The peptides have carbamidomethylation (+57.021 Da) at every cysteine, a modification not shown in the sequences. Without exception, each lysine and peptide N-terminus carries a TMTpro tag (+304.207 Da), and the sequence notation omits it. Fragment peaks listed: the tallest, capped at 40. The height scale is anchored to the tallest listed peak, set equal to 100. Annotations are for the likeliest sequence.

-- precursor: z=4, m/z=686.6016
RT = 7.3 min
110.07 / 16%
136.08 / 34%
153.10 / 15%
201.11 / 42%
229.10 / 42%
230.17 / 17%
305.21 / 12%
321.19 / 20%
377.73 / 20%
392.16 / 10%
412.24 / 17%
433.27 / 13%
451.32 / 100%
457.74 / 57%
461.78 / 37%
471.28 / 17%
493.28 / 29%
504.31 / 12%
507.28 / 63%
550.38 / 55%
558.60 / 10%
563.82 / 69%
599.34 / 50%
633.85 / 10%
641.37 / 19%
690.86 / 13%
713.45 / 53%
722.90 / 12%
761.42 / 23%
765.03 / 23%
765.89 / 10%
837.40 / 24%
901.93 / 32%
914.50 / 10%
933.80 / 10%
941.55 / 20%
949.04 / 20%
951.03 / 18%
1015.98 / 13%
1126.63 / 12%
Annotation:
- 451.32: y1 +K
- 550.38: y2 +V
- 713.45: y3 +Y
- 941.55: y5 +PM
- 433.27: b1 +Q
- 504.31: b2 +A
- 641.37: b3 +H
- 321.19: b3(2+)
- 377.73: b4(2+) +L
- 457.74: b5(2+) +C
- 507.28: b6(2+) +V
- 1126.63: b7 +L
- 563.82: b7(2+)
- 599.34: b8(2+) +A
- 837.40: b12(2+)
- 901.93: b13(2+) +E
- 1015.98: b15(2+) +PM
- 633.85: b9-H2O(2+)
- 201.11: int PM-CO
- 229.10: int PM
- 392.16: int PMY
- 110.07: H immonium
- 136.08: Y immonium
- 305.21: whole tag
Suggested sequence: QAHLCVLASNCDEPMYVK - confident, 99%
PTMs: only the fixed ones
Elemental formula: C106[13C]14H193N27[15N]4O35S3
Mass error: -0.6 ppm
Explained intensity: 74%
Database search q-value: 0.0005
Source protein: Small ribosomal subunit protein eS12 (RPS12, P25398)
Protein's organism: Homo sapiens
Observed mass: 2742.377 Da

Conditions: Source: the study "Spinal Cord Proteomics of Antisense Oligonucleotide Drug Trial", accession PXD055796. The sample under study is from Homo sapiens. Experimental condition: run type: fraction series; material: spinal cord tissue; extract: high-pH reversed-phase peptide fraction; fraction: 87. Digest: trypsin. The spectra come from Orbitrap Astral, and fragmentation was by HCD.